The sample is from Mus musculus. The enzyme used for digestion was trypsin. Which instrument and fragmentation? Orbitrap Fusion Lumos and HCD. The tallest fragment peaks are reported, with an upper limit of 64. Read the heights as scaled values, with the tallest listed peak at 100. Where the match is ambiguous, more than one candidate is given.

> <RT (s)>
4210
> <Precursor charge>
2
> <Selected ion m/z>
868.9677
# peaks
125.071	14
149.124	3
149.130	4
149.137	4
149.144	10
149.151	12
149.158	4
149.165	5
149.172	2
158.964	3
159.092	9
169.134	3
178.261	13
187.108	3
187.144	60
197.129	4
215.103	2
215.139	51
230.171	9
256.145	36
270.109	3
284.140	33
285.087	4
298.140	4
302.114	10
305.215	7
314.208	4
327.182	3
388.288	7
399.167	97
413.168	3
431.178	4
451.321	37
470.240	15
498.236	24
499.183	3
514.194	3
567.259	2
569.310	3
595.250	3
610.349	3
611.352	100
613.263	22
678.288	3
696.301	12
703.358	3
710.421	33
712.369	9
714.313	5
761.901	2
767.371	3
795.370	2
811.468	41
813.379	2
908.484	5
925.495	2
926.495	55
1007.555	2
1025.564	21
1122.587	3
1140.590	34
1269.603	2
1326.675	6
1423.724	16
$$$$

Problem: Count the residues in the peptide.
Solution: A total of 12 residues.

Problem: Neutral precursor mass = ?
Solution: 1735.921 Da, the result of (m/z minus 1.00728) times 2.

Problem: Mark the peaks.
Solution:
m/z 611.35: y2
m/z 399.17: internal PWD
m/z 187.14: a2
m/z 926.50: y5
m/z 215.14: b2
m/z 811.47: y4
m/z 451.32: y1
m/z 256.15: internal PW-CO
m/z 1140.59: y7
m/z 710.42: y3
m/z 284.14: internal PW
m/z 498.24: internal VPWD
m/z 613.26: internal PWDVD
m/z 1025.56: y6
m/z 1423.72: y9
m/z 302.11: internal WD
m/z 712.37: b6
m/z 159.09: immonium W
m/z 305.22: intact tag
m/z 1326.68: y8
m/z 908.48: y5-H2O
m/z 714.31: internal PWDVDT
m/z 197.13: b2-H2O
m/z 431.18: internal DVDT
m/z 314.21: b3
m/z 1122.59: y7-H2O
m/z 703.36: y9-H2O^2
m/z 187.11: internal DV-CO
m/z 761.90: y10^2
m/z 1007.56: y6-H2O
m/z 215.10: internal DV

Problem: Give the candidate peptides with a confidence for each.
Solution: TIVPWDVDTVC(+57.02)K(+304.21) (0.99)

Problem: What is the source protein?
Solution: 2-oxoisovalerate dehydrogenase subunit beta, mitochondrial (Bckdhb, Q6P3A8), residues 304 to 315.

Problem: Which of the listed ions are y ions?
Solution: y1, y2, y3, y4, y5, y6, y7, y8, y9 and y10.

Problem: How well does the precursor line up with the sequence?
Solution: Computed m/z 868.9643, giving +4.0 ppm error.

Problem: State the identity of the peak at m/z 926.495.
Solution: The signal at m/z 926.495 corresponds to y5, namely the last 5 residues (DTVCK), charge 1+.